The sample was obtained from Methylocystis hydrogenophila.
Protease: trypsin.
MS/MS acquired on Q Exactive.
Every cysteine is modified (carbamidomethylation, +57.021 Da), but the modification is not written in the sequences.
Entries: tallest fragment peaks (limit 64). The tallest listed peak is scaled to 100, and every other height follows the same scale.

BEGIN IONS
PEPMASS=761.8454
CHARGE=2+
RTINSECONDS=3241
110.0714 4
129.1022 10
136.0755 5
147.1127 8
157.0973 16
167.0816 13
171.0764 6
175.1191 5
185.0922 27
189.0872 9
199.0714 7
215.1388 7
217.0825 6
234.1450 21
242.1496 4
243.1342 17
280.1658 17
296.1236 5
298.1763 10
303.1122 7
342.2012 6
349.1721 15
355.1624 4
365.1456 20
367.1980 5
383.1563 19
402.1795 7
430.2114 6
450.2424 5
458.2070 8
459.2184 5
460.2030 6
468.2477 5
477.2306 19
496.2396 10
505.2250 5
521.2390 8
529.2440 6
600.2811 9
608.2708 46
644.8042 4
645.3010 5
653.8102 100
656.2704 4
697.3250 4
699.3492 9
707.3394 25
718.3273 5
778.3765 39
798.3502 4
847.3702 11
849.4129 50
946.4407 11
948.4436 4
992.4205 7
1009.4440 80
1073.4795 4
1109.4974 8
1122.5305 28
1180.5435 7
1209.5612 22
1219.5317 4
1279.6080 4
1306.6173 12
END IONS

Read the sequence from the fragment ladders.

The precursor at m/z 761.8454, charge 2+, has a neutral mass of 1521.676 Da.

From the C-terminus, the y series, with water plus one proton (19.018) as its origin:
y1 147.1127: +128.0949 = K
y2 234.1450: +87.0323 = S
y3 349.1721: +115.0271 = a gap consistent with D
y4 477.2306: +128.0585 = Q
y5 608.2708: +131.0402 = M
y6 707.3394: +99.0686 = V
y7 778.3765: +71.0371 = A
y8 849.4129: +71.0364 = A
y9 1009.4440: +160.0311 = C(+57.02)
y10 1122.5305: +113.0865 = L/I
y11 1209.5612: +87.0307 = S
y12 1306.6173: +97.0561 = P
How far from the last y ion to MH+? 216.07 = a gap consistent with D + T, or E + S

Together the steps give [216.07 Da]PSLCAAVMQ[115.0271 Da]SK, with each open stretch written as its mass. Any L could be I.

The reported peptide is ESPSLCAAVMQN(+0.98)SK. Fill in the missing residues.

ES weighs 216.075, for the gap of 216.07.
N(+0.98) weighs 115.027, for the gap of 115.0271.
Its calculated mass is 1521.680 Da, and the precursor gives 1521.676.

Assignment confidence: very strong, 98%
Marked peaks:
| m/z | ion |
|---|---|
| 147.1127 | y1 |
| 234.1450 | y2 |
| 349.1721 | y3 |
| 477.2306 | y4 |
| 608.2708 | y5 |
| 707.3394 | y6 |
| 778.3765 | y7 |
| 849.4129 | y8 |
| 1009.4440 | y9 |
| 505.2250 | y9(2+) |
| 1122.5305 | y10 |
| 1209.5612 | y11 |
| 1306.6173 | y12 |
| 653.8102 | y12(2+) |
| 697.3250 | y13(2+) |
| 217.0825 | b2 |
| 129.1022 | y1-H2O |
| 459.2184 | y4-H2O |
| 460.2030 | y4-NH3 |
| 992.4205 | y9-NH3 |
| 644.8042 | y12-H2O(2+) |
| 645.3010 | y12-NH3(2+) |
| 199.0714 | b2-H2O |
| 296.1236 | b3-H2O |
| 383.1563 | b4-H2O |
| 496.2396 | b5-H2O |
| 656.2704 | b6-H2O |
| 798.3502 | b8-H2O |
| 189.0872 | a2 |
| 157.0973 | SP-CO internal |
| 167.0816 | SP-H2O internal |
| 185.0922 | SP internal |
| 242.1496 | AAV internal |
| 280.1658 | PSL-H2O internal |
| 298.1763 | PSL internal |
| 303.1122 | CAA internal |
| 402.1795 | CAAV internal |
| 430.2114 | AVMQ internal |
| 458.2070 | PSLC internal |
| 529.2440 | PSLCA internal |
| 600.2811 | PSLCAA internal |